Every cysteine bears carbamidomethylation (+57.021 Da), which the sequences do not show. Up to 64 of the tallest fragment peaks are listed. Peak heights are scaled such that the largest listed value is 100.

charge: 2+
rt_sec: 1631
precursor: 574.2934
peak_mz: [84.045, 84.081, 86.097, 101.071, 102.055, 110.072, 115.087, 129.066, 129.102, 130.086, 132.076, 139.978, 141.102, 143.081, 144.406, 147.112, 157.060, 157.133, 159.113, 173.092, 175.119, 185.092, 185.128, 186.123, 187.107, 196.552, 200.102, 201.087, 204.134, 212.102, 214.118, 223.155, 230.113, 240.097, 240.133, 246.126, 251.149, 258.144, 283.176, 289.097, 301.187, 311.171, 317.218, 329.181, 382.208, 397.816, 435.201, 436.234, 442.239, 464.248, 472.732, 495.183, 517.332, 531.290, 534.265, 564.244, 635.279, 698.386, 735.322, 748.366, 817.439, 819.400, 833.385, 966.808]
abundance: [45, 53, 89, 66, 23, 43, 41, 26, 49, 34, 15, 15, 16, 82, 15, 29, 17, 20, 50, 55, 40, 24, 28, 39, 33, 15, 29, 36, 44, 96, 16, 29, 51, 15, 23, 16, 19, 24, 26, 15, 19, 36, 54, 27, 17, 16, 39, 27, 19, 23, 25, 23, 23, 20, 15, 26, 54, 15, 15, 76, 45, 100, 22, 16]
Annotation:
  84.045 imm(E-H2O)
  84.081 imm(K-NH3)
  86.097 imm(L/I)
  101.071 imm(Q)
  102.055 imm(E)
  115.087 a_2
  129.102 y_1-H2O
  130.086 y_1-NH3
  143.081 b_2
  147.112 y_1
  212.102 b_3-H2O
  230.113 b_3
  258.144 y_2-NH3
  301.187 a_4
  311.171 b_4-H2O
  329.181 b_4
  382.208 b_5-H2O
  435.201 y_3
  564.244 y_4
  635.279 y_5
  748.366 y_6
  819.400 y_7
Best candidate: AASVALAECQK
Probability: 0.99
Mass error: +1.7 ppm; Intensity explained: 50%; Bonds covered: 8 of 10; Species: Sparus aurata; Precursor neutral mass: 1146.572 Da

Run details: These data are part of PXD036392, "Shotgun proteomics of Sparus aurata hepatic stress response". Source species: Sparus aurata. Protein digestion was performed with trypsin. Instrument of acquisition: Q Exactive.